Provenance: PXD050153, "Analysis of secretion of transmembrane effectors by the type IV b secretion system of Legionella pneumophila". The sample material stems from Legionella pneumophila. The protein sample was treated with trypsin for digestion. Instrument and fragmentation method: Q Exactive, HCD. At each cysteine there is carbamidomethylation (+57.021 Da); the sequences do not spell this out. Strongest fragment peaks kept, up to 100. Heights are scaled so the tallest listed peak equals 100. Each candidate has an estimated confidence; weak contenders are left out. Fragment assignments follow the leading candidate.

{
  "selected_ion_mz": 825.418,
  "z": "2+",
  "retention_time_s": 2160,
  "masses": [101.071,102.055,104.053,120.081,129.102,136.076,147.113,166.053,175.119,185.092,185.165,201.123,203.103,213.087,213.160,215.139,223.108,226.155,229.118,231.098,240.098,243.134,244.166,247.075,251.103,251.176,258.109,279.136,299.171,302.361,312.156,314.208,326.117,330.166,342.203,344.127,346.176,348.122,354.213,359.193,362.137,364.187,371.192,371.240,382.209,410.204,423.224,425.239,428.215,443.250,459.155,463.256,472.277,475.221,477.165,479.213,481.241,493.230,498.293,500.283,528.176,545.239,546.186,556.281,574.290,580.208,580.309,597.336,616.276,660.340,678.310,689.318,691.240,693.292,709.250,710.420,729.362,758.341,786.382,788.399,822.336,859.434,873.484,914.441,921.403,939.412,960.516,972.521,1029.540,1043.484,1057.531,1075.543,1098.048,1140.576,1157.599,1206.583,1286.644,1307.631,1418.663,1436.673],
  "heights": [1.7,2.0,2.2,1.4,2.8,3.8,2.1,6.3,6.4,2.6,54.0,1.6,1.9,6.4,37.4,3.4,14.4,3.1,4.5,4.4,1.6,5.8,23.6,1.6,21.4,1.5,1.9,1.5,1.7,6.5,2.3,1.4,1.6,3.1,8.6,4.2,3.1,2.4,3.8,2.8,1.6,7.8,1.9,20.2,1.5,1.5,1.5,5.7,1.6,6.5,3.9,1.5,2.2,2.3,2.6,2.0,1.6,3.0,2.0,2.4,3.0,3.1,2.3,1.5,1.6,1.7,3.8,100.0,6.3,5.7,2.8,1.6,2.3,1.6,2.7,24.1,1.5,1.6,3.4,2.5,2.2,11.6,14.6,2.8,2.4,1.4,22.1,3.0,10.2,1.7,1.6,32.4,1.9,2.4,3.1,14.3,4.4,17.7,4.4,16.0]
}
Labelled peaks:
101.07 → imm. Q
102.06 → imm. E
104.05 → imm. M
129.10 → y(1)-H2O
136.08 → imm. Y
147.11 → y(1)
223.11 → a(2)
226.16 → y(2)-H2O
244.17 → y(2)
251.10 → b(2)
346.18 → b(3)-H2O
359.19 → y(3)
364.19 → b(3)
472.28 → y(4)
475.22 → b(4)-H2O
493.23 → b(4)
660.34 → y(6)
678.31 → b(6)
788.40 → y(7)
859.43 → y(8)
972.52 → y(9)
1029.54 → y(10)
1140.58 → y(11)-NH3
1157.60 → y(11)
1286.64 → y(12)
Call: SYIEQGIAQGMLDPK
How sure: 99%
Not ruled out: none
Mods: none
Chemical formula: C72H116N18O24S
Calculated monoisotopic mass: 1648.8131 Da
Residues the ladder does not order: S1-Y2, G10-M11
Likely interfering peptide: LVETMDSYIPEPVR [z=2] - y(1) 175.12, b(2) 213.16, b(3) 342.20, y(3) 371.24, b(4) 443.25, y(4) 500.28, b(5) 574.29, y(5) 597.34, b(6) 689.32, y(6) 710.42, y(7) 873.48, b(8) 939.41, y(8) 960.52, y(9) 1075.54, y(10) 1206.58, y(11) 1307.63, y(12) 1436.67